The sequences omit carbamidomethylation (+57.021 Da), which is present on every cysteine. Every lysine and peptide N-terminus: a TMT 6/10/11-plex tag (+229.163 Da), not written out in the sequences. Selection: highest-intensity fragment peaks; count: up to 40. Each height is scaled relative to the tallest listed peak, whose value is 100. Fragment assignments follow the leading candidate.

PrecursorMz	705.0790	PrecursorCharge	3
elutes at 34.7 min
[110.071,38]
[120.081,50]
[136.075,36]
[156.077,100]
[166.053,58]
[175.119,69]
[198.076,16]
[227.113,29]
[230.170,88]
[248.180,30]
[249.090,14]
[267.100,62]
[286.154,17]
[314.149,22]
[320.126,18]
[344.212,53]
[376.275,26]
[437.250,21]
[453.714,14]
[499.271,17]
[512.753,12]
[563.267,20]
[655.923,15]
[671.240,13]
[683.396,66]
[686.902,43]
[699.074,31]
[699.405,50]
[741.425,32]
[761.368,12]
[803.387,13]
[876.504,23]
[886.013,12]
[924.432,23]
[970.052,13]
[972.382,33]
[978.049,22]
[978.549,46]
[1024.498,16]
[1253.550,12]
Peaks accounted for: 175.119 [y1 +R]; 741.425 [y6]; 655.923 [y9 2+ +LVK]; 344.212 [b1 +N]; 803.387 [b4 +W[+15.9949]QE]; 686.902 [b7 2+ +LVK]; 970.052 [b12 2+]; 876.504 [y12-H2O 2+]; 699.074 [p-H2O 3+]; 699.405 [p-NH3 3+]; 230.170 [whole tag]
Suggested sequence: NW[+15.9949]QELVKPEQIVR
Conf.: very weak, 30%
Next best: anything else [moderate, 70%]

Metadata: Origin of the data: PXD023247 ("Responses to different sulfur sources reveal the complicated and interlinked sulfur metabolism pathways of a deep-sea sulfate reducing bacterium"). The sample analysed here came from Oceanidesulfovibrio marinus. Sample details: run type: fraction series; strain: CS1; material: cells. Proteolysis: trypsin. The instrument was Q Exactive Plus, and the fragmentation method was HCD.